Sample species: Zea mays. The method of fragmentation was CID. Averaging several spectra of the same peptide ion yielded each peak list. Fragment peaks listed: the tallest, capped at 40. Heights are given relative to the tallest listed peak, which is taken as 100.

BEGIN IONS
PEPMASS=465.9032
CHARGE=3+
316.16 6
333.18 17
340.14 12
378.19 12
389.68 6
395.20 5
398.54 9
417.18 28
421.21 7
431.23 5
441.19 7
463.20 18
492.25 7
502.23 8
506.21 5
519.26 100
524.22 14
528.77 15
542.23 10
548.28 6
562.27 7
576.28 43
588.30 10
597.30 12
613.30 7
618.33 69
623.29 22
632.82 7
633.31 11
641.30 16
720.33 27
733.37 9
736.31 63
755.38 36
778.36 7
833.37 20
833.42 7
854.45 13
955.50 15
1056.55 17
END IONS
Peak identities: 316.16 y3-NH3, 333.18 y3, 340.14 b3, 378.19 y6++, 389.68 b7++, 398.54 y10+++, 441.19 b4, 502.23 y4-NH3, 519.26 y4, 524.22 b5-H2O, 528.77 y9++, 542.23 b5, 588.30 y10-H2O++, 597.30 y10++, 613.30 a6, 618.33 y5, 623.29 b6-H2O, 632.82 y11++, 641.30 b6, 755.38 y6, 778.36 b7, 854.45 y7, 955.50 y8, 1056.55 y9
Proposed peptides:
1. MAHTTVHVWTGR: firm
Mods: none; Formula: C61H94N20O16S; Theoretical neutral mass: 1394.6877 Da; Explained intensity: 62%; Cleavages seen: 9 of 11